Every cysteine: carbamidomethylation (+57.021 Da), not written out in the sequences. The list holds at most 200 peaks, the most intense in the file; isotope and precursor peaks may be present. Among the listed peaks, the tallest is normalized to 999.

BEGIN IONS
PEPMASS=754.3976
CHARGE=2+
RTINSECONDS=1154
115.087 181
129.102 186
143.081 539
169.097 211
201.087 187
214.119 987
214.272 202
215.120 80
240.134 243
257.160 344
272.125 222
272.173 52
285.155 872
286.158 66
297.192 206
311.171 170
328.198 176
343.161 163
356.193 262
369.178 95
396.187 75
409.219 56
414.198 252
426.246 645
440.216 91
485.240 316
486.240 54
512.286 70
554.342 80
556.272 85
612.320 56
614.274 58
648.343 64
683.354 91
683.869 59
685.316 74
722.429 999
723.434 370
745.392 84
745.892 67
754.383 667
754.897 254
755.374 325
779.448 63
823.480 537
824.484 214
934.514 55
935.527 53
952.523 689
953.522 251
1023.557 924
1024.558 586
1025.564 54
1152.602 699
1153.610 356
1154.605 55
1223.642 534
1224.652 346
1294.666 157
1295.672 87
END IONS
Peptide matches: {"AAAAAEAETPAKPGPR": "99%"}
Modifications: none; Formula: C64H106N20O22; Calculated monoisotopic mass: 1506.7791 Da; Precursor error: +1.1 ppm; Matched intensity: 82%; From protein: Staphylococcal nuclease domain-containing protein 1 (DPMN_051193, A0A9D4CJC2); Order not shown by the fragments: P10-A11, P13-G14, P15-R16
Fragment annotation: y2 272.173 | y4 426.246 | y5 554.342 | y7 722.429 | y8 823.480 | y9 952.523 | y10 1023.557 | y10^2 512.286 | y11 1152.602 | y12 1223.642 | y12^2 612.320 | y13 1294.666 | y14^2 683.354 | b2 143.081 | b3 214.119 | b4 285.155 | b5 356.193 | b6 485.240 | b7 556.272 | b8 685.316 | y4-17 409.219 | y9-18 934.514 | a2 115.087 | a4 257.160 | a5 328.198 | parent-18^2 745.392 | internal PA 169.097 | internal AE 201.087 | internal AAE 272.125 | internal PAK 297.192 | internal AAAE 343.161 | b3 iso1 215.120 | b4 iso1 286.158 | b6 iso1 486.240 | y7 iso1 723.434 | parent-18^2 iso1 745.892 | y8 iso1 824.484 | y9 iso1 953.522 | y10 iso1 1024.558 | y10 iso2 1025.564 | y11 iso1 1153.610 | y11 iso2 1154.605 | y12 iso1 1224.652 | y13 iso1 1295.672

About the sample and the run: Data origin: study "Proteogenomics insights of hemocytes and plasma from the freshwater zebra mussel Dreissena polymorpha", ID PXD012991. The sample originates from Dreissena polymorpha. Digestion protease: trypsin. Mass spectrometer: Q Exactive.